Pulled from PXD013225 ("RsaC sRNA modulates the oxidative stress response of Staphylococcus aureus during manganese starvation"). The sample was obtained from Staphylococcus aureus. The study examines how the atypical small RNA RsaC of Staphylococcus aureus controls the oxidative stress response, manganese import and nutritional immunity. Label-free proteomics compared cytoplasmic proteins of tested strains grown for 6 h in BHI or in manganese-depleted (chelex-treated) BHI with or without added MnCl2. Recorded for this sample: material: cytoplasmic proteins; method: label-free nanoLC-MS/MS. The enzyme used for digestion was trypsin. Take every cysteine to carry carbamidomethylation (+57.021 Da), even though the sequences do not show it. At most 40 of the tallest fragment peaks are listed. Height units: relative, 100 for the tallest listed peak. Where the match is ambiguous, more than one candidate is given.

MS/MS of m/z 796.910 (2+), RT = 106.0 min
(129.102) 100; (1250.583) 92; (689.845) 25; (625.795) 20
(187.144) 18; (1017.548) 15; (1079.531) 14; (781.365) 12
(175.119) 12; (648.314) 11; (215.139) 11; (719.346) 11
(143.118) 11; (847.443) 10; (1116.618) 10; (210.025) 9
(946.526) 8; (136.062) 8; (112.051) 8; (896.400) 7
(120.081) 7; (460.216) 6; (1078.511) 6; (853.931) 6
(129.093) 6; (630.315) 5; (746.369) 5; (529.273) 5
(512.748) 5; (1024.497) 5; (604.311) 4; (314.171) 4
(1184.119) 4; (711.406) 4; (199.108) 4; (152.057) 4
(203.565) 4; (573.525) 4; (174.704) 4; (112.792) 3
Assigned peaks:
- y1, 175.119
- y6, 781.365
- y7, 896.400
- y8, 1024.497
- y8(2+), 512.748
- y10, 1250.583
- y10(2+), 625.795
- y11(2+), 689.845
- b2, 215.139
- a2, 187.144
- immonium F, 120.081
Call: TLKPEKDGLFCER
Chance of being right: 99%
Next best: n/a
Monoisotopic mass: 1591.8028 Da
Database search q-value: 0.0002
Observed mass: 1591.805 Da